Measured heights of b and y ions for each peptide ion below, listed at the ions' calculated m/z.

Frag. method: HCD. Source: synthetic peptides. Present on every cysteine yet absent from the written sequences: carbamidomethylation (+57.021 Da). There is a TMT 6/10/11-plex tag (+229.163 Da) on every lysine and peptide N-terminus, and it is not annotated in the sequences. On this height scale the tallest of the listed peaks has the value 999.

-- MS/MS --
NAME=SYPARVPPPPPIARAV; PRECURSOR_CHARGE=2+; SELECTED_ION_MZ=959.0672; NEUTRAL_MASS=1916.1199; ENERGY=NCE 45
m/z	I	annotation
480.266	999	b2
549.319	969	b8++
317.202	959	b1
597.845	909	b9++
1014.609	470	y10
804.457	420	b5
646.372	270	b10++
820.504	270	y8
917.557	230	y9
648.355	210	b4
900.528	210	b15++
723.451	170	y7
416.262	100	y4
626.398	90	y6
345.224	70	y3
694.898	70	b11++
1113.678	70	y11
577.318	60	b3
903.525	50	b6
189.123	30	y2
459.282	30	y9++
118.086	20	y1

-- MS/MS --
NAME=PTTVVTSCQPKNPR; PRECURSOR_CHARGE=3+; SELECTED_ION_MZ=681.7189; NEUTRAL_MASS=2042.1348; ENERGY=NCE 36
m/z	I	annotation
175.119	999	y1
628.387	699	b4
727.455	579	b5
840.525	539	y5
1316.694	450	y9
886.492	390	b12++
935.019	370	b13++
272.172	350	y2
808.443	320	y12++
529.318	290	b3
708.385	280	y10++
1215.647	280	y8
828.503	260	b6
858.967	260	y13++
1203.624	260	b9
1415.763	260	y10
420.766	180	y5++
658.851	180	y9++
386.215	170	y3
608.327	160	y8++
915.535	160	b7
428.271	150	b2
1514.831	130	y11
757.919	120	y11++
1128.615	120	y7
1615.879	120	y12

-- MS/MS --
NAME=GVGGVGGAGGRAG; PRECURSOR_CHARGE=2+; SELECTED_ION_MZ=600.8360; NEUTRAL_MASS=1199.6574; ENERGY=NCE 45
m/z	I	annotation
713.414	999	b7
287.192	859	b1
500.303	799	b4
815.412	609	y11
784.451	529	b8
602.300	360	y8
386.260	340	b2
599.371	340	b5
656.393	310	b6
841.473	300	b9
527.801	290	b11++
914.480	280	y12
758.390	240	y10
147.076	220	y2

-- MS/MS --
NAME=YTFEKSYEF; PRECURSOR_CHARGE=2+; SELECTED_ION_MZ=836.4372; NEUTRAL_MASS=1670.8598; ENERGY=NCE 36
m/z	I	annotation
393.234	999	b1
753.898	949	b8++
770.392	909	b4
494.281	669	b2
607.845	669	b6++
689.376	609	b7++
902.482	579	y5
1279.641	559	y8
564.329	519	b5++
641.350	430	b3
1031.525	360	y6
1178.593	340	y7
166.086	20	y1
1127.650	20	b5

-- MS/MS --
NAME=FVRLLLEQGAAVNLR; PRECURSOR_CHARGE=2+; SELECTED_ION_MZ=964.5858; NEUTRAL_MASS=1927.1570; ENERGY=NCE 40
m/z	I	annotation
678.914	999	b10++
175.119	969	y1
714.432	819	b11++
643.389	709	y6
377.239	589	b1
828.469	410	y8
1296.763	380	y12
1183.679	360	y11
476.307	280	b2
1070.595	280	y10
1100.703	260	b7
820.988	250	b13++
957.511	220	y9
288.203	200	y2
632.408	190	b3
614.884	180	b8++
1427.857	160	b11
550.855	150	b7++
1754.053	150	b14
763.966	130	b12++
1285.783	110	b9
1356.820	110	b10
402.246	100	y3
971.660	90	b6
501.314	80	y4
877.530	80	b14++
1640.969	80	b13
572.352	70	y5
858.576	70	b5
776.470	60	y14++
745.492	50	b4
1228.761	50	b8
726.936	40	y13++
1526.926	30	b12

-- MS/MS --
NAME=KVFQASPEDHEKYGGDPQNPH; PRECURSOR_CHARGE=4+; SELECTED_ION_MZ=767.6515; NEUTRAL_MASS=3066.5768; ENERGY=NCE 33
m/z	I	annotation
826.107	999	b16+++
253.130	719	y2
156.077	490	y1
592.284	450	y5
560.350	290	b6++
730.911	280	b9++
939.159	210	b19+++
481.315	170	b4++
516.834	160	b5++
901.144	150	b18+++
695.396	100	b12+++
367.172	80	y3
417.286	80	b3++
673.398	70	b8++
679.315	70	y16+++
749.751	70	b13+++
1119.693	70	b6
343.752	60	b2++
804.392	60	y12++
294.218	50	b1++
787.765	50	b15+++
799.441	50	b10++
863.962	50	b11++
587.428	40	b1
768.758	40	b14+++
671.341	30	y10++
735.862	30	y11++
1032.661	30	b5
1238.657	30	b16++
686.497	20	b2
1042.591	20	b12++
495.231	10	y4

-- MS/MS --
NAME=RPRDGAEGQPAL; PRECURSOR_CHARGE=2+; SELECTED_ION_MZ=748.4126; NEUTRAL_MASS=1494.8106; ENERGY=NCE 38
m/z	I	annotation
300.192	999	y3
506.280	659	b7++
598.820	619	b9++
386.271	400	b1
682.865	340	b11++
1110.554	300	y11
647.347	270	b10++
534.791	230	b8++
754.452	220	b4
203.139	120	y2
742.373	100	y8
685.352	90	y7
639.425	80	b3
1196.633	80	b9
441.759	60	b6++
485.272	40	y5

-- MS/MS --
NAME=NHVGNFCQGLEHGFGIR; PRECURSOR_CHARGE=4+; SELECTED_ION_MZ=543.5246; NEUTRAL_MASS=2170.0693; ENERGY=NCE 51
m/z	I	annotation
344.213	999	b1
481.272	785	b2
549.314	316	y5
175.119	255	y1
376.206	204	b5++
241.140	184	b2++
345.224	184	y3
686.373	153	y6
319.185	102	b4++
449.740	82	b6++
580.340	82	b3
492.293	71	y4
290.674	61	b3++
751.405	61	b5
343.690	51	y6++
815.416	51	y7
637.362	41	b4
985.521	41	y9
288.203	20	y2
529.756	20	b7++
898.473	20	b6
928.500	10	y8

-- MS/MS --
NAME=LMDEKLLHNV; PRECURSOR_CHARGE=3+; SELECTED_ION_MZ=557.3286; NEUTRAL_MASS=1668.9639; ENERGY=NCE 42
m/z	I	annotation
538.315	999	b5++
594.857	929	b6++
651.399	490	b7++
595.356	450	y5
589.322	230	b3
343.254	110	b1
369.188	80	y3
474.295	70	b2
718.364	70	b4
232.129	40	y2
118.086	20	y1
482.272	10	y4
719.928	10	b8++
1075.622	10	b5

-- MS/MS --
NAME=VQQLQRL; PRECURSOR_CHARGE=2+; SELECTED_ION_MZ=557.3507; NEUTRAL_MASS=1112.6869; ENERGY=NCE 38
m/z	I	annotation
585.356	999	b3
698.440	689	b4
785.463	490	y6
329.239	470	b1
457.297	440	b2
491.803	390	b6++
826.498	330	b5
529.346	310	y4
657.404	130	y5
288.203	110	y2
132.102	90	y1
416.262	90	y3

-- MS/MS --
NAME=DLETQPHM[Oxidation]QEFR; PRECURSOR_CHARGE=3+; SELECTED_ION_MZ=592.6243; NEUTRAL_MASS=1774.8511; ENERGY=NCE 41
m/z	I	annotation
587.324	999	b3
458.281	569	b2
322.187	529	y2
663.321	529	b9++
345.197	509	b1
688.371	420	b4
816.430	330	b5
175.119	270	y1
579.289	220	y4
801.377	90	b11++
451.230	60	y3
726.324	50	y5
432.195	40	y6++
525.775	40	b7++
863.383	20	y6
960.436	20	y7
480.721	10	y7++

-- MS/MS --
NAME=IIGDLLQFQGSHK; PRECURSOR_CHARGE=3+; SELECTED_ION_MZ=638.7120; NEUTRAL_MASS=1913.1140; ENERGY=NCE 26
m/z	I	annotation
657.388	999	y4
741.471	749	b5
466.761	687	y6++
854.555	562	b6
329.198	500	y4++
513.335	500	y2
982.613	500	b7
376.276	437	y1
257.171	375	y2++
628.387	375	b4
643.875	312	y9++
785.447	312	y5
393.227	250	y5++
530.790	250	y7++
600.367	250	y3
786.441	250	y12++
932.515	250	y6
300.687	187	y3++
769.930	187	b12++
1129.682	187	b8
343.254	125	b1
456.338	62	b2
587.333	62	y8++
729.899	62	y11++
1257.740	62	b9

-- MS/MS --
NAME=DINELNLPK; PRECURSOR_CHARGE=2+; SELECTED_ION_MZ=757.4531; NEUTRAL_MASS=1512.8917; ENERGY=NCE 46
m/z	I	annotation
345.197	999	b1
473.328	500	y2
701.367	450	b4
572.324	370	b3
458.281	220	b2
376.276	200	y1
814.451	120	b5
928.494	110	b6
586.413	30	y3